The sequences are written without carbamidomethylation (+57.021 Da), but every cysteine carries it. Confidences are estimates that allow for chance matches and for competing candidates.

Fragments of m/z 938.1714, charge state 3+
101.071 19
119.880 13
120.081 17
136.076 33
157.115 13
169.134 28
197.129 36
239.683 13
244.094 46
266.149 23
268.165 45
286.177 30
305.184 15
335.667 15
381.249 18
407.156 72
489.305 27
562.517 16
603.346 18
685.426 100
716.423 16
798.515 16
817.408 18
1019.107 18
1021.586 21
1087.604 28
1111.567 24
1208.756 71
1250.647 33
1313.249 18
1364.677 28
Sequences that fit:
1) NEYPTPAPPAFFNASPVLTLPVTLQK - about even, 60%
2) another sequence or form - about even, 40%
Measured neutral mass: 2811.492 Da
Annotated peaks:
685.43 y(6)
407.16 b(3)
1208.76 y(11)
244.09 b(2)
197.13 internal-PV
136.08 Imm-Y
286.18 y(5)-NH3(2+)
169.13 internal-PV-CO
489.31 y(4)
266.15 internal-PAP
101.07 Imm-Q
120.08 Imm-F
798.52 y(7)

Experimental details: Derived from Trypanosoma brucei. Conditions of this sample: material: cells; time: bloodstream form. Cleaved with trypsin. Source instrument: Q Exactive. Peaks come from MaxQuant's processed lists, in which most multiply charged fragments are given as 1+.